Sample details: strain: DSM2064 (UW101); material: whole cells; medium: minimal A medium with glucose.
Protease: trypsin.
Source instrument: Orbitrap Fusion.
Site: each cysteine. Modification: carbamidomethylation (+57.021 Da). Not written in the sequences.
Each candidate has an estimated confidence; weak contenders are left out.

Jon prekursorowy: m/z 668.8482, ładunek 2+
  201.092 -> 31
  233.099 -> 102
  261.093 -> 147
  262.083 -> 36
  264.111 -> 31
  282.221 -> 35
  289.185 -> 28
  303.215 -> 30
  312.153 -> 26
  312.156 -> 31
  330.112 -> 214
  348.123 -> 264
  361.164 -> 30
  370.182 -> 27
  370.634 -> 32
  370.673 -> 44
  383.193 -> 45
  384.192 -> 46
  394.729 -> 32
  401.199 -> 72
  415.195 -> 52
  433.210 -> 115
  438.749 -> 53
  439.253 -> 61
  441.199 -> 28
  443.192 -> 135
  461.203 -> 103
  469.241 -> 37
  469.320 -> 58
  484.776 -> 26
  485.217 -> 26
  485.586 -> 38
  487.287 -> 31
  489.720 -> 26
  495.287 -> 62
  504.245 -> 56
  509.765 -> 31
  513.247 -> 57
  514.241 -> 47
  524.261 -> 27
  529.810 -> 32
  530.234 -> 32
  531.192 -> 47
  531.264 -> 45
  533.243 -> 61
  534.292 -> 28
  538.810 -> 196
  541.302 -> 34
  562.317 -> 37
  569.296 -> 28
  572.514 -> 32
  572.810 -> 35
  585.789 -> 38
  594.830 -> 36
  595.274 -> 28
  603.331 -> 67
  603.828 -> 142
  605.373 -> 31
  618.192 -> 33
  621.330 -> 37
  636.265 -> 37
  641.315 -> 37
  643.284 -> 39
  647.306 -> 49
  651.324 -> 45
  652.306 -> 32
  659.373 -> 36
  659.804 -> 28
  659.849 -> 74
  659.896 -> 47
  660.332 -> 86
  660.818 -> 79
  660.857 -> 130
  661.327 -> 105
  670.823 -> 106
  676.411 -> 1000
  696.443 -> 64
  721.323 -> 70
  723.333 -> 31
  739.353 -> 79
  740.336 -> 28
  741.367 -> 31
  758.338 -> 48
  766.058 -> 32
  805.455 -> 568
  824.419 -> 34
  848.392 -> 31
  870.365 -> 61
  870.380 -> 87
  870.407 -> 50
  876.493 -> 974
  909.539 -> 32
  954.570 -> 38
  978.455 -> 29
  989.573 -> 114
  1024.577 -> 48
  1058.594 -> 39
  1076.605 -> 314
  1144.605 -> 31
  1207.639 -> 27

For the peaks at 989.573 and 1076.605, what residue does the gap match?
Here the gap is 87.032, a match for serine (S) with its residue mass of 87.032.

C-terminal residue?
Arginine [R].

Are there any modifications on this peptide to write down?
The answer is no.

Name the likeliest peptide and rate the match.
MESIAEPYIKR [0.99]

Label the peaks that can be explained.
y2 at 303.215; y5 at 676.411; y6 at 805.455; y7 at 876.493; y7++ at 438.749; y8 at 989.573; y8++ at 495.287; y9 at 1076.605; y9++ at 538.810; y10++ at 603.331; b2 at 261.093; b3 at 348.123; b4 at 461.203; b7 at 758.338; y9-H2O at 1058.594; y9-H2O++ at 529.810; b3-H2O at 330.112; b4-H2O at 443.192; b5-H2O at 514.241; b6-H2O at 643.284; b7-H2O at 740.336; a2 at 233.099; a4 at 433.210; parent-H2O++ at 659.849; parent-NH3++ at 660.332; internal ESIA at 401.199

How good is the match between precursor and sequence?
From the calculated m/z, 668.8501, an error of -2.9 ppm follows.

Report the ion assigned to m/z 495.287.
m/z 495.287 is labelled y8++, which refers to the last 8 residues (IAEPYIKR), charge 2+.

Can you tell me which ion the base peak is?
That's y5 at m/z 676.411, in other words the last 5 residues (PYIKR), charge 1+.

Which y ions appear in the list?
y2, y5, y6, y7, y8, y9 and y10.